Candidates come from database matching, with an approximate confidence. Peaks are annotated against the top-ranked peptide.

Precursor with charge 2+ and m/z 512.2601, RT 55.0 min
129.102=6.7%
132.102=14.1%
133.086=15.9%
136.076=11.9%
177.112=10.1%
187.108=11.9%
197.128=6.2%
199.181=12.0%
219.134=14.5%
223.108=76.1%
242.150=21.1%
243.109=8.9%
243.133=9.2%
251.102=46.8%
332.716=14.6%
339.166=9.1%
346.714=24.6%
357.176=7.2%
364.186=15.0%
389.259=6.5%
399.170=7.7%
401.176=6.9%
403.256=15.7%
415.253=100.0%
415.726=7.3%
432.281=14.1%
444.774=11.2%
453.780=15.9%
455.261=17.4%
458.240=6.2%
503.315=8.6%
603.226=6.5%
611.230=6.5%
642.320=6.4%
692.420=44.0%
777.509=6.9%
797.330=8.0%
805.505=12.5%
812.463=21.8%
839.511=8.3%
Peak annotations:
y(1) 132.102
b(2) 251.102
b(3) 364.186
y(2)-18 242.150
y(2)-17 243.133
y(3)-17 357.176
y(6)-18 642.320
a(2) 223.108
internal QGTN 401.176
immonium Y 136.076
Call: SYLQGTNQI
Probability: 0.90
Mods: none
Chemical formula: C44H70N12O16
Precursor error: +2.3 ppm
Matched intensity: 32%
Cleavages seen: 3 of 8
Organism: Homo sapiens
Residues the ladder does not order: S1-Y2, Q4-Q8

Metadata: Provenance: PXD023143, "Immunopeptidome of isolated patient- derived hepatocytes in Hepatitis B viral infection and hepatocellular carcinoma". In terms of species, the sample is from Homo sapiens. Take into account that no protease digestion was applied to these peptides. Spectra from Orbitrap Fusion Lumos, fragmentation method HCD.